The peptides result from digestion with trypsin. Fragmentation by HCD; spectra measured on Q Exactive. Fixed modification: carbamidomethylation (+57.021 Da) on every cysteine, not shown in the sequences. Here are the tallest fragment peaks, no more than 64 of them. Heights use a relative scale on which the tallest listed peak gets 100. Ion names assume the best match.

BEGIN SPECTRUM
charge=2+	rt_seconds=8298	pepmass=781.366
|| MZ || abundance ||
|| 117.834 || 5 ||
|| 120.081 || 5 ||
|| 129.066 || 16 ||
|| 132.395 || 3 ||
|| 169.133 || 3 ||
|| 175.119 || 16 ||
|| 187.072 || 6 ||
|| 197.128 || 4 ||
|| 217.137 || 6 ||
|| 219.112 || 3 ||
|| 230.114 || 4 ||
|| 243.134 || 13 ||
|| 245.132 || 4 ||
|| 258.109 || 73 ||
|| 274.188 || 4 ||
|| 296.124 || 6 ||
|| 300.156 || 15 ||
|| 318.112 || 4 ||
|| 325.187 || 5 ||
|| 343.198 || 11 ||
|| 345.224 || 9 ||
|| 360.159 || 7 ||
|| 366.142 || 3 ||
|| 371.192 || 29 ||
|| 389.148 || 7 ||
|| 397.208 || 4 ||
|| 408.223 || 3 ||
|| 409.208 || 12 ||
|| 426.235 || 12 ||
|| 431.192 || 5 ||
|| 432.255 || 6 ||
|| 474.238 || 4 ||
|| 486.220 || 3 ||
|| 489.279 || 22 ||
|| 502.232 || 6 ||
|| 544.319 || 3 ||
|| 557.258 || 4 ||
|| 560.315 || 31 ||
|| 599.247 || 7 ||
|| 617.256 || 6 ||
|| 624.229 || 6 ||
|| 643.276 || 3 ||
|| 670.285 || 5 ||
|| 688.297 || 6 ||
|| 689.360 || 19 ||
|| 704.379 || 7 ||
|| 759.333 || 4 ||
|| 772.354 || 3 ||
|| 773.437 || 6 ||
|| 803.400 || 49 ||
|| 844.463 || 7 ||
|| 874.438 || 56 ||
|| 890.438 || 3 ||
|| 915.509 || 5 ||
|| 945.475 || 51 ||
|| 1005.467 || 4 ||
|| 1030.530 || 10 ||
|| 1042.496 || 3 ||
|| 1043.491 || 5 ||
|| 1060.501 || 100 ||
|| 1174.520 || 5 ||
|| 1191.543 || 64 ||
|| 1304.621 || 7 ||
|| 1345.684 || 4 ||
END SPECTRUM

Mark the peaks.
175.119  y1 +R
274.188  y2 +V
345.224  y3 +A
432.255  y4 +S
489.279  y5 +G
560.315  y6 +A
689.360  y7 +E
803.400  y8 +N
874.438  y9 +A
945.475  y10 +A
1060.501  y11 +D
1191.543  y12 +M
1304.621  y13 +L
129.066  b2 +AG
258.109  b3 +E
371.192  b4 +L
502.232  b5 +M
617.256  b6 +D
688.297  b7 +A
759.333  b8 +A
1042.496  y11-H2O
1174.520  y12-NH3
599.247  b6-H2O
670.285  b7-H2O
230.114  a3
343.198  a4
474.238  a5
187.072  int GE
217.137  int LM-CO
243.134  int EL
245.132  int LM
300.156  int GEL
318.112  int MDA
360.159  int LMD
389.148  int MDAA
431.192  int GELM

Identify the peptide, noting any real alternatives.
AGELMDAANEAGSAVR (confidence 99%)

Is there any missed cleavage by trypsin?
It has none.

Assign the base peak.
The annotation at m/z 1060.501 is y11, which stands for the last 11 residues (DAANEAGSAVR), charge 1+.